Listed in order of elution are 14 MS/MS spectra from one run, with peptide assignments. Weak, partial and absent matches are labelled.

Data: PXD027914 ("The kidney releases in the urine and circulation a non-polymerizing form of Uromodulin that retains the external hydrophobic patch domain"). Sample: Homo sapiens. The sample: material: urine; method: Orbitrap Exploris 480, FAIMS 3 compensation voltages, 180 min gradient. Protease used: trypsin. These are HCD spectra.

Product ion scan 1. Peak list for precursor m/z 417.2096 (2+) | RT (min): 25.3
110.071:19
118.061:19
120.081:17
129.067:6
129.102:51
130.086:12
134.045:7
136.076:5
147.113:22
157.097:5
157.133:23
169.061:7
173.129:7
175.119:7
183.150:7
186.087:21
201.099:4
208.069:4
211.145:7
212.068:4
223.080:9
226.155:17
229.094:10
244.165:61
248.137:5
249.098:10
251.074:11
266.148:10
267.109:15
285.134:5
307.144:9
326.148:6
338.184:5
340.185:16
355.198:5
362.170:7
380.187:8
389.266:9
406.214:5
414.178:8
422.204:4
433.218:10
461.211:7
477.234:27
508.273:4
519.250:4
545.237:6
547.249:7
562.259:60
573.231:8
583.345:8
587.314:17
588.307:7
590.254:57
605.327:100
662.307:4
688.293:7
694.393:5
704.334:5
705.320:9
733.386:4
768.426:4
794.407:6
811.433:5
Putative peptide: NNPLEPK + a sodium ion in place of a proton (+21.982 Da) (site open), 90%
Measured neutral mass: 832.405 Da
Peak annotations: y1-H2O = 129.102 | y1-NH3 = 130.086 | y1 = 147.113 | a2 = 201.099 | b2-NH3 = 212.068 | y2-H2O = 226.155 | b2 = 229.094 | y2 = 244.165 | b3 = 326.148 | internal-PLE(na) = 362.170 | b4-NH3 = 422.204 | y4 = 508.273 | a5 = 562.259 | b5-NH3 = 573.231 | y5-H2O = 587.314 | b5 = 590.254 | y5 = 605.327

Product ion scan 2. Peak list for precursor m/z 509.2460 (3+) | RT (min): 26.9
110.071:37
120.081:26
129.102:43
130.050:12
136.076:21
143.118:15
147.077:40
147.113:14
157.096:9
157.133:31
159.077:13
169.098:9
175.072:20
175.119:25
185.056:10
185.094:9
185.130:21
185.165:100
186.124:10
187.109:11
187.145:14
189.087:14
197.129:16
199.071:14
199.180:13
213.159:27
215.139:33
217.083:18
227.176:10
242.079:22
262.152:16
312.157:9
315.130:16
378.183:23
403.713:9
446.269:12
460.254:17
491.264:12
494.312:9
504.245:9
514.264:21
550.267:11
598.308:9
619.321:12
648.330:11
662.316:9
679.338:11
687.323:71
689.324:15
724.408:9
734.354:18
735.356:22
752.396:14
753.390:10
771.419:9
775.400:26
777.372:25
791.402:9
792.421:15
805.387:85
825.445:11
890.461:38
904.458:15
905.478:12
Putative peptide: DSGAPAHLESN(deam)ATVR, 95%
Modifications: deamidation on N11; Precursor error: -0.4 ppm; Measured neutral mass: 1524.716 Da
Peak annotations: H immonium = 110.071 | a2 = 175.072 | y1 = 175.119 | b2-H2O = 185.056 | b3-H2O = 242.079 | y4 = 446.269 | y9 2+ = 514.264 | y11 2+ = 598.308 | y6 = 648.330 | y7 = 777.372 | y8 = 890.461

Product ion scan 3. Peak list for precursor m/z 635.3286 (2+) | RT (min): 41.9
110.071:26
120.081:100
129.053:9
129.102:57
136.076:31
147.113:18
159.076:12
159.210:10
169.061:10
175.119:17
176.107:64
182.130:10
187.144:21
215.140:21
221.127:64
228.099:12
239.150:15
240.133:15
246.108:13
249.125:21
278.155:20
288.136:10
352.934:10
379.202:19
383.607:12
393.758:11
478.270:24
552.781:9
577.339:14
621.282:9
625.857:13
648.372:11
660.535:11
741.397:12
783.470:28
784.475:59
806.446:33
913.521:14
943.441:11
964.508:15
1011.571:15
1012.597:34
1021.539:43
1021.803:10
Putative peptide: FTGSAGTAVVTMK, 99%
Modifications: none; Precursor error: -0.7 ppm; Measured neutral mass: 1268.643 Da
Peak annotations: F immonium = 120.081 | y1-H2O = 129.102 | y1 = 147.113 | internal-TG = 159.076 | a2 = 221.127 | internal-TGS-H2O = 228.099 | internal-TGS = 246.108 | b2 = 249.125 | y2 = 278.155 | b3-H2O = 288.136 | y3 = 379.202 | y4 = 478.270 | y5 = 577.339 | y6 = 648.372 | y8 = 806.446 | y10 = 964.508 | y11 = 1021.539

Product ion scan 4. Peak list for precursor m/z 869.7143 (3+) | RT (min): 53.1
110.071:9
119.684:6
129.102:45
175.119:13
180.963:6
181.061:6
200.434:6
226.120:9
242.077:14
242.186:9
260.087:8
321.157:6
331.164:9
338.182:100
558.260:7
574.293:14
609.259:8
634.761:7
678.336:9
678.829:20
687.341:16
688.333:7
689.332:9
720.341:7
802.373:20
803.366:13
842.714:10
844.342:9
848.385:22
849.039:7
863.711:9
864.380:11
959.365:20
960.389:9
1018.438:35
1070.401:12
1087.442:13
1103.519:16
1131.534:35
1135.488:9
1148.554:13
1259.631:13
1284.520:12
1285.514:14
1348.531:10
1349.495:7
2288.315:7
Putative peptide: SDQSRLDSELKNM(ox)QDM(diox)VEDYR, 85%
Modifications: oxidation on M13 and dioxidation on M16; Precursor error: -0.5 ppm; Measured neutral mass: 2606.121 Da
Peak annotations: y1 = 175.119 | internal-LK = 242.186 | y2-NH3 = 321.157 | y2 = 338.182 | b12-H2O 2+ = 678.336 | b12-NH3 2+ = 678.829 | b6 = 687.341 | b7 = 802.373 | y6 = 844.342 | parent-CH4SO 3+ = 848.385 | parent-H2O 3+ = 863.711 | y7 = 959.365 | b9 = 1018.438 | y8-NH3 = 1070.401 | y8 = 1087.442 | b10 = 1131.534 | b19 2+ = 1135.488 | b11 = 1259.631 | y10-CH4SO = 1284.520 | y10-CH4SO isotope = 1285.514 | y10 = 1348.531

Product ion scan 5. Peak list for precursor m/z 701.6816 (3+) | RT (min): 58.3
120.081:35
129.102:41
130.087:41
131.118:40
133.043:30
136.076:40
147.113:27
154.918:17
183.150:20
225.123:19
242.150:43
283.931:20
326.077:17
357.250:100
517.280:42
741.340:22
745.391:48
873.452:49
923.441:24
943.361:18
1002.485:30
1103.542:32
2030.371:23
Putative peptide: LQGKDLN(deam)ETTEQDLC(cam)PLK, 90%
Modifications: deamidation on N7 and carbamidomethylation on C15; Precursor error: +1.3 ppm; Measured neutral mass: 2102.023 Da
Peak annotations: y1-H2O = 129.102 | y1-NH3 = 130.087 | C(cam) immonium = 133.043 | y1 = 147.113 | b2-NH3 = 225.123 | b2 = 242.150 | y3 = 357.250 | y4 = 517.280 | y6 = 745.391 | y7 = 873.452 | y8 = 1002.485 | y9 = 1103.542

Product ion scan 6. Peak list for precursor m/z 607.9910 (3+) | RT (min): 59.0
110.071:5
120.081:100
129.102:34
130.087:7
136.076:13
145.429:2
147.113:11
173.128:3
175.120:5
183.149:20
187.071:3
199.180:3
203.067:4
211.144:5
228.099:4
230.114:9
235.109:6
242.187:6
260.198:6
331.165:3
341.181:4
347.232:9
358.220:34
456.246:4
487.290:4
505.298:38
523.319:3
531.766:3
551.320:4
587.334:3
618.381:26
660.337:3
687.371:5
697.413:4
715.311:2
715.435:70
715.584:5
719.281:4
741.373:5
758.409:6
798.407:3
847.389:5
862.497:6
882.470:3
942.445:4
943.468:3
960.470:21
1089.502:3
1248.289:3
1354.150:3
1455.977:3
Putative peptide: LKTQTN(deam)ASDFPIGTSLK, 70%; alternatively LKTQ(deam)TNASDFPIGTSLK, 25%
Measured neutral mass: 1820.951 Da
Peak annotations for the first candidate: F immonium = 120.081 | y1-H2O = 129.102 | y1-NH3 = 130.087 | y1 = 147.113 | internal-PI-CO = 183.149 | internal-N(deam)A = 187.071 | internal-SD = 203.067 | internal-PI = 211.144 | internal-TQ = 230.114 | b2 = 242.187 | y2 = 260.198 | y3 = 347.232 | y7 2+ = 358.220 | internal-PIGTS = 456.246 | y5-H2O = 487.290 | y5 = 505.298 | y6 = 618.381 | b6 = 687.371 | y7-H2O = 697.413 | y7 = 715.435 | b7-NH3 = 741.373 | b7 = 758.409 | y8 = 862.497 | b9-H2O = 942.445 | b9 = 960.470 | b10-H2O = 1089.502

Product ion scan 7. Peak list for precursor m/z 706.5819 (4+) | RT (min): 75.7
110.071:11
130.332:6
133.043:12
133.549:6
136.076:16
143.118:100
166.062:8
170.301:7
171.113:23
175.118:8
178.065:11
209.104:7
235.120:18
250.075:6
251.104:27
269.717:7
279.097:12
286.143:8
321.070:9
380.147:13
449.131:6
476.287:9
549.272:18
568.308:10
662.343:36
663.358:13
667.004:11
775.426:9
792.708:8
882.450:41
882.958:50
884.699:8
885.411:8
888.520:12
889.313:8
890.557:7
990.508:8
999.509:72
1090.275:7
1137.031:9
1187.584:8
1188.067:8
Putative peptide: AVN(deam)YTC(cam)DPHPDRGTSFDLIGESTIR picked at isotope +1, 90%
Modifications: deamidation on N3 and carbamidomethylation on C6; Measured neutral mass: 2822.298 Da (M+1 peak)
Peak annotations: H immonium = 110.071 | C(cam) immonium = 133.043 | Y immonium = 136.076 | a2 = 143.118 | b2 = 171.113 | y1 = 175.118 | internal-PH = 235.120 | internal-N(deam)Y-CO = 251.104 | internal-N(deam)Y = 279.097 | b3 = 286.143 | internal-N(deam)YT = 380.147 | y4 = 476.287 | y6 = 662.343 | y7 = 775.426 | y16 2+ = 882.450 | y16 2+ isotope = 882.958 | y8 = 888.520 | y18-H2O 2+ = 990.508 | y18 2+ = 999.509 | y20 2+ = 1137.031

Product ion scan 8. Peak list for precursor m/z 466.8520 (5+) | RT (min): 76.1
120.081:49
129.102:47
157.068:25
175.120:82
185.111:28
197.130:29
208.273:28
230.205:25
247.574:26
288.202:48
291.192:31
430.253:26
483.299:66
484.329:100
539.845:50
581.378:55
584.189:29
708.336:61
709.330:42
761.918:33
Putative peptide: NLHDLDVSDNQLERVPPVIR picked at isotope +1, 90%
Modifications: none; Measured neutral mass: 2329.224 Da (M+1 peak)
Peak annotations: y1 = 175.120 | internal-VP = 197.130 | y2 = 288.202 | y5 2+ = 291.192 | y8 2+ = 483.299 | y4 = 484.329 | y9 2+ = 539.845 | y5 = 581.378 | b6 = 708.336 | y13 2+ = 761.918

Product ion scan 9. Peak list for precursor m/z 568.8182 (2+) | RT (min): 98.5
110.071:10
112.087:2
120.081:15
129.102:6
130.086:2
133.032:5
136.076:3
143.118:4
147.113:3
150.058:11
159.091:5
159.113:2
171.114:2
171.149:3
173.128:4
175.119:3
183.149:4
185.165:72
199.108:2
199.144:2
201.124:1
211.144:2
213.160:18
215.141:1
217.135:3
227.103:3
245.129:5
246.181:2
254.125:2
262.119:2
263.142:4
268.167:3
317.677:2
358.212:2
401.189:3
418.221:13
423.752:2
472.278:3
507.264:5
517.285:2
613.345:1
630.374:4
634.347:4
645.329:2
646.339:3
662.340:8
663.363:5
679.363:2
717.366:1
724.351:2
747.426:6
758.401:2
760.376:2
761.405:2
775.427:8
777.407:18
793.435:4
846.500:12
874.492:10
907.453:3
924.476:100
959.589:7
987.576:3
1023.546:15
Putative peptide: LVFNRPFLM, 99%
Modifications: none; Precursor error: +0.5 ppm; Measured neutral mass: 1135.622 Da
Peak annotations: R-NH3 immonium = 112.087 | F immonium = 120.081 | y1 = 150.058 | a2 = 185.165 | b2 = 213.160 | internal-PF-CO = 217.135 | internal-PF = 245.129 | internal-FN = 262.119 | y2 = 263.142 | internal-PFL = 358.212 | internal-FNR = 418.221 | y4 = 507.264 | internal-VFNR = 517.285 | b5-NH3 = 613.345 | b5 = 630.374 | y5-NH3 = 646.339 | y5 = 663.363 | y6-NH3 = 760.376 | y6 = 777.407 | a7 = 846.500 | b7 = 874.492 | y7-NH3 = 907.453 | y7 = 924.476 | b8 = 987.576 | y8 = 1023.546

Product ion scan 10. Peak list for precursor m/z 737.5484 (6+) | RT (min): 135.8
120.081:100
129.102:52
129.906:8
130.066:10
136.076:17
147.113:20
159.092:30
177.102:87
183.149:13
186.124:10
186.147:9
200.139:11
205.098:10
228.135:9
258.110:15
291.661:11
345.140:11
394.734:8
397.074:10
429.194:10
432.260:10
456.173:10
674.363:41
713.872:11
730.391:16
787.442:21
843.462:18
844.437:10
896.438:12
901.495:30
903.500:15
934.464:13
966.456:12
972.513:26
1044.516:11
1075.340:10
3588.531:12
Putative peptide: GFPIKEDFLEQSEQLFGAKPVSLTGKQEDDLANINQWVK picked at isotope +1, 60%
Measured neutral mass: 4419.247 Da (M+1 peak)
Peak annotations: F immonium = 120.081 | y1-H2O = 129.102 | y1 = 147.113 | W immonium = 159.092 | a2 = 177.102 | internal-GK = 186.124 | internal-AK = 200.139 | b2 = 205.098 | internal-NI = 228.135 | internal-EQ = 258.110 | internal-EQS = 345.140 | y3 = 432.260 | y5 = 674.363 | y6 = 787.442 | y7 = 901.495 | b8 = 934.464 | y8 = 972.513

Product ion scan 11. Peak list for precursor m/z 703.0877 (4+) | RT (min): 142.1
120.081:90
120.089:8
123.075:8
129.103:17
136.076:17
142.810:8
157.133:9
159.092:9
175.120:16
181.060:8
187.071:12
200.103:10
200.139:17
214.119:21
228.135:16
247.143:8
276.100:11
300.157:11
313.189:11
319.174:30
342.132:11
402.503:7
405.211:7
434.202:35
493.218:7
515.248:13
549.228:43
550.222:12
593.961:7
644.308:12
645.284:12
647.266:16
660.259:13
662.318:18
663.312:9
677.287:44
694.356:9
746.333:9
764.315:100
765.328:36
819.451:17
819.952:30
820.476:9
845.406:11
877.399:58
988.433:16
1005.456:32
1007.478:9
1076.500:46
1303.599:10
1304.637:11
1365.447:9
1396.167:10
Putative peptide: AN(deam)LTNFPEN(deam)GTFVVNIAQLSQDDSGR, 85%; alternatively AN(deam)LTNFPENGTFVVN(deam)IAQLSQDDSGR, 10%
Modifications: deamidation on N2 and deamidation on N9; Precursor error: +0.5 ppm; Measured neutral mass: 2808.322 Da
Peak annotations for the first candidate: F immonium = 120.081 | y1 = 175.120 | b2 = 187.071 | internal-AQ = 200.103 | internal-NI-CO = 200.139 | internal-VN = 214.119 | internal-NI = 228.135 | internal-FV = 247.143 | b3 = 300.157 | internal-VVN = 313.189 | y3 = 319.174 | internal-PEN(deam) = 342.132 | y4 = 434.202 | b5 = 515.248 | y5 = 549.228 | b6-H2O = 644.308 | b6-NH3 = 645.284 | internal-PEN(deam)GTF = 647.266 | y6-NH3 = 660.259 | b6 = 662.318 | y6 = 677.287 | y7 = 764.315 | y8 = 877.399 | y9-NH3 = 988.433 | y9 = 1005.456 | y10 = 1076.500

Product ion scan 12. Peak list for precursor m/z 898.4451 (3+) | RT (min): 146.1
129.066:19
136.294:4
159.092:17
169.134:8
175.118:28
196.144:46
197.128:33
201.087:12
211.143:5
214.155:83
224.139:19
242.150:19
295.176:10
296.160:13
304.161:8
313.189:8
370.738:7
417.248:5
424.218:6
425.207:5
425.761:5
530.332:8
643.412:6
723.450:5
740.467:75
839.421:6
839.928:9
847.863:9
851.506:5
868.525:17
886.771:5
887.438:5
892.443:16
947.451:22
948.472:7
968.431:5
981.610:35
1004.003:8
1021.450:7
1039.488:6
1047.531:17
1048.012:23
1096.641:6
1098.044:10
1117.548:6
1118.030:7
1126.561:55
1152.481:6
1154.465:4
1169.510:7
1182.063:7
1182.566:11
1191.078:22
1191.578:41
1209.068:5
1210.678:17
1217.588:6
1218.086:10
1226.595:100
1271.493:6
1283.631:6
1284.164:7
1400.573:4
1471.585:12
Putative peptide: QIAEGTSISEMWQNDLQPLLIER, carrying a sodium ion in place of a proton (+21.982 Da) at an undetermined site, 90%
Measured neutral mass: 2692.313 Da
Peak annotations: W immonium = 159.092 | y1 = 175.118 | internal-AE = 201.087 | internal-PL = 211.143 | a2 = 214.155 | b2-H2O = 224.139 | b2 = 242.150 | b3-H2O = 295.176 | b3-NH3 = 296.160 | y2 = 304.161 | b3 = 313.189 | y6 2+ = 370.738 | y3 = 417.248 | b4-H2O = 424.218 | b4-NH3 = 425.207 | y7-H2O 2+ = 425.761 | y4 = 530.332 | y5 = 643.412 | y6-NH3 = 723.450 | y6 = 740.467 | y7-NH3 = 851.506 | y7 = 868.525 | b9 = 887.438 | parent-H2O 3+ = 892.443 | y15 2+ = 947.451 | y8 = 981.610 | y16 2+ = 1004.003 | b10-NH3 = 1021.450 | y17 2+ = 1047.531 | y9 = 1096.641 | y18 2+ = 1098.044 | y19-H2O 2+ = 1117.548 | y19-NH3 2+ = 1118.030 | y19 2+ = 1126.561 | b11-NH3 = 1152.481 | b11 = 1169.510 | y20-H2O 2+ = 1182.063 | y20-NH3 2+ = 1182.566 | y20 2+ = 1191.078 | y20 2+ isotope = 1191.578 | y10 = 1210.678 | y21-H2O 2+ = 1217.588 | y21-NH3 2+ = 1218.086 | y21 2+ = 1226.595

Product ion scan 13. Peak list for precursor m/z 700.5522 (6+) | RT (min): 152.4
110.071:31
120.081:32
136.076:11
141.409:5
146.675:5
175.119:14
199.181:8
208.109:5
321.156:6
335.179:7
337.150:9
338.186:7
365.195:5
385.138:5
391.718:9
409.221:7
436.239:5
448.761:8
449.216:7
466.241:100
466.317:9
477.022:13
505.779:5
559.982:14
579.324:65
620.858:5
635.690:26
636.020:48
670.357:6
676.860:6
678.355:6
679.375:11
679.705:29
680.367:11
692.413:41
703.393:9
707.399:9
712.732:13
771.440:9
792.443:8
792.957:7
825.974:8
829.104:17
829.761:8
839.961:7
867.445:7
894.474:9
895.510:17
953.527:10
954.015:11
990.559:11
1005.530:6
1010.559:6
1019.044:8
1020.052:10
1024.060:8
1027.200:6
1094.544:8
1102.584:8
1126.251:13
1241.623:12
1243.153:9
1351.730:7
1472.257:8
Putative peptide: QPQPVHLLPLHGIQHLN(deam)MVFSNLTLEHINAILLGAYR, 40%; alternatively QPQPVHLLPLHGIQHLNMVFSN(deam)LTLEHINAILLGAYR, 35%; alternatively QPQPVHLLPLHGIQ(deam)HLNMVFSNLTLEHINAILLGAYR, 10%
Measured neutral mass: 4197.270 Da
Peak annotations for the first candidate: H immonium = 110.071 | F immonium = 120.081 | Y immonium = 136.076 | y1 = 175.119 | b2-H2O = 208.109 | y2-NH3 = 321.156 | b6-H2O 2+ = 335.179 | b3-NH3 = 337.150 | y2 = 338.186 | internal-HIN = 365.195 | b7-H2O 2+ = 391.718 | y3 = 409.221 | b8-NH3 2+ = 448.761 | y4-NH3 = 449.216 | y4 = 466.241 | y5 = 579.324 | y11 2+ = 620.858 | y12-NH3 2+ = 676.860 | y6 = 692.413 | b13-NH3 2+ = 707.399 | b14-NH3 2+ = 771.440 | y14 2+ = 792.443 | b15-NH3 2+ = 839.961 | b8-H2O = 895.510 | b17-H2O 2+ = 953.527 | b17-NH3 2+ = 954.015 | y9 = 990.559 | b9 = 1010.559 | b18-H2O 2+ = 1019.044 | b22-NH3 2+ = 1243.153 | y12-H2O = 1351.730

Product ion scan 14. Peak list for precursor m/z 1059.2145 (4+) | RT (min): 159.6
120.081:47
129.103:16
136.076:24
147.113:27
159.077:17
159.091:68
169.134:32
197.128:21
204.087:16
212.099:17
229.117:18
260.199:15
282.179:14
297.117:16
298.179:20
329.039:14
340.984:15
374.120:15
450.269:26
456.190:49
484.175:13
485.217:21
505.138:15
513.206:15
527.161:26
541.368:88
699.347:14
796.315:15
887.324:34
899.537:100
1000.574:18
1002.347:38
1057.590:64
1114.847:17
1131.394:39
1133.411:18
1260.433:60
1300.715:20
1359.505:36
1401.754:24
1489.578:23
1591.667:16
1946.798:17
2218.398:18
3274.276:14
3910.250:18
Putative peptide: (carb)-GC(cam)HESC(cam)LDEEVEGQGFC(cam)SGPGWDPVTGWGTPNFPALLK, 30%
Measured neutral mass: 4232.829 Da
Peak annotations: F immonium = 120.081 | y1-H2O = 129.103 | y1 = 147.113 | internal-TG = 159.077 | W immonium = 159.091 | internal-PV-CO = 169.134 | internal-PV = 197.128 | internal-LD = 229.117 | y2 = 260.199 | internal-PAL = 282.179 | internal-PVT = 298.179 | internal-DEE = 374.120 | y8 2+ = 450.269 | internal-PGWD = 456.190 | b4 = 527.161 | y5 = 541.368 | b7 = 887.324 | y8 = 899.537 | y9 = 1000.574 | b8 = 1002.347 | y10 = 1057.590 | b9 = 1131.394 | b10 = 1260.433 | y12 = 1300.715 | b11 = 1359.505 | y13 = 1401.754